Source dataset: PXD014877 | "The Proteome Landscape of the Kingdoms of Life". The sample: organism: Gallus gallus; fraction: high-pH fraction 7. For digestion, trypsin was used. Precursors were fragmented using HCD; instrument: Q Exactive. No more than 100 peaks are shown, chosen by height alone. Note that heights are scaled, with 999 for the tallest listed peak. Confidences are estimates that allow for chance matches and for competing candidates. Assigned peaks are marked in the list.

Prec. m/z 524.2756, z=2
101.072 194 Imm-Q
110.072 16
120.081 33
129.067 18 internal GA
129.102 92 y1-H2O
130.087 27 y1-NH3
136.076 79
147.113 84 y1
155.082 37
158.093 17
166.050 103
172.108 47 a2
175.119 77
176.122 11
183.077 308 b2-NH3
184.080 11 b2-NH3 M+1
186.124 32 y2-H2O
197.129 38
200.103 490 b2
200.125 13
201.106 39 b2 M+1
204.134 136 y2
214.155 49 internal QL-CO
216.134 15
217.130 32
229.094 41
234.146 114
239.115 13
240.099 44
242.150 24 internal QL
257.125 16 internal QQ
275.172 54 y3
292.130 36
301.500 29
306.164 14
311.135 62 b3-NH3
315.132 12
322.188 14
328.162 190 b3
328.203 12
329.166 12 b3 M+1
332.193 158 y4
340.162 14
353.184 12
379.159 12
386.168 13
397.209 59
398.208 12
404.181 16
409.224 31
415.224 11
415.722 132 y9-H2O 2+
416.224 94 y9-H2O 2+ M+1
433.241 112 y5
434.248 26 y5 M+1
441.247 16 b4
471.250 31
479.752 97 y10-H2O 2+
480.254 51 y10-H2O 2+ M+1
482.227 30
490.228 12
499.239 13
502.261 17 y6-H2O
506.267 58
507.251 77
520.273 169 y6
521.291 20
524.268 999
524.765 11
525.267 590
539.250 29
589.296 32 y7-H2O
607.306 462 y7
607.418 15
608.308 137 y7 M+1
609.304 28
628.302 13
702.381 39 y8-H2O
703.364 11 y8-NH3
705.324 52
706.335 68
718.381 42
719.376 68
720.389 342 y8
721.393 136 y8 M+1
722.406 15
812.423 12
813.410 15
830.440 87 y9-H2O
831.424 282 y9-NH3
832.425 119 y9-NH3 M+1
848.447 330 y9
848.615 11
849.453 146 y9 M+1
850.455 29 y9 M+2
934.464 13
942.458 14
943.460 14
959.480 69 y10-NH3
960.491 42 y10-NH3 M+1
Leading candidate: AQQLSSTGAGK
Estimated confidence: high
Close rivals: none
Modified residues: none | Elemental formula: C42H74N14O17 | Error: +1.0 ppm | Share of listed intensity explained: 61% | Bond coverage: 9 of 10 | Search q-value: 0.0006 | Organism: Gallus gallus | Observed mass: 1046.537 Da